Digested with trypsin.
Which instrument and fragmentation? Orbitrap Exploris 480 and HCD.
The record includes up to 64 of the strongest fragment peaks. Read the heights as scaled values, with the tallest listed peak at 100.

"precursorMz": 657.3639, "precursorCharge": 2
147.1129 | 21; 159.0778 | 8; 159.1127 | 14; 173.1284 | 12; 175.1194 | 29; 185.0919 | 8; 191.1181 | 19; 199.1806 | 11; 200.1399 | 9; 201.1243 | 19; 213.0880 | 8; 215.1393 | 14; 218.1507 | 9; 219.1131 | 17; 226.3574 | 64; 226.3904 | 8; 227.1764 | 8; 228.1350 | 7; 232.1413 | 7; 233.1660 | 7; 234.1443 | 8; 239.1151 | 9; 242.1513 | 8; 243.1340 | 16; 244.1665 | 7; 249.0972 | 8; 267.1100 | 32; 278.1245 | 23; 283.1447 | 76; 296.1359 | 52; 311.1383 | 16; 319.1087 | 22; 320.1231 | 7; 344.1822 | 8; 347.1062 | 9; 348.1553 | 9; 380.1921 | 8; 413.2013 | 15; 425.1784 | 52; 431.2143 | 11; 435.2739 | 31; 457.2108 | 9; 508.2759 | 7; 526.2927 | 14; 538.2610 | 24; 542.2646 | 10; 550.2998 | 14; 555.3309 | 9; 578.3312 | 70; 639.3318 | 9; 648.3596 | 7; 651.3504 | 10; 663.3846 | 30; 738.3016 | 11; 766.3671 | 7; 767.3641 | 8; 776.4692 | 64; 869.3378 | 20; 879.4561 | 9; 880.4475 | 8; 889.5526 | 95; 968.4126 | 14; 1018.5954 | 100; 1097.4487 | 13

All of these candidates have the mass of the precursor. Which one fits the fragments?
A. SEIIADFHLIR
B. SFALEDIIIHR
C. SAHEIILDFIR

Answer: C
Per candidate, the matched b and y ions number 1 for A, 1 for B and 14 for C.

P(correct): 99%
Peak annotations: b(2) 159.0778 | y(1) 175.1194 | II-CO internal 199.1806 | EI-CO internal 215.1393 | II internal 227.1764 | HE-CO internal 239.1151 | EI internal 243.1340 | HE-H2O internal 249.0972 | HE internal 267.1100 | b(3)-H2O 278.1245 | b(3) 296.1359 | HEI internal 380.1921 | b(4) 425.1784 | y(3) 435.2739 | b(5) 538.2610 | y(4) 550.2998 | y(9)++ 578.3312 | parent-H2O++ 648.3596 | b(6) 651.3504 | y(5) 663.3846 | y(6) 776.4692 | b(8) 879.4561 | y(7) 889.5526 | y(8) 1018.5954